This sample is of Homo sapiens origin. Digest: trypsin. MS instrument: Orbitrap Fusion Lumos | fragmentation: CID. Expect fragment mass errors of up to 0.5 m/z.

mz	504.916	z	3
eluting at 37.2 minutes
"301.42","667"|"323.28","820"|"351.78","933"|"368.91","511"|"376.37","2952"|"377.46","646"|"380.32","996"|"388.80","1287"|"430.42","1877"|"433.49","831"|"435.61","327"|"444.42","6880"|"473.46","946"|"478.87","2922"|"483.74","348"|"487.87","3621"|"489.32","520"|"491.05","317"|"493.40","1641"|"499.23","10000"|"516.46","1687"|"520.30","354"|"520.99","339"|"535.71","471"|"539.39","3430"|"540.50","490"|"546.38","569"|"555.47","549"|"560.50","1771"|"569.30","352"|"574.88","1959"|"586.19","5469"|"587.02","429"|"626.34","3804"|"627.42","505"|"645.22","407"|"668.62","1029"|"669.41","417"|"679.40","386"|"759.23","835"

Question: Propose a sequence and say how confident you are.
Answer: [TMT6plex]-C[Methylthio]HEGGQSYK[TMT6plex]
Chance of being right: 0.99

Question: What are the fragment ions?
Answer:
323.28 b3^2
351.78 b4^2
376.37 y1
377.46 y1 isotope
380.32 b5^2
444.42 b6^2
478.87 b7-18^2
487.87 b7^2
516.46 b2
539.39 y2
540.50 y2 isotope
560.50 b8-18^2
569.30 b8^2
626.34 y3
627.42 y3 isotope
645.22 b3
759.23 b5

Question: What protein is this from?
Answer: Fibronectin (FN1, P02751), residues 141 to 149.

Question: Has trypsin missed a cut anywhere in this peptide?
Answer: No missed cleavages.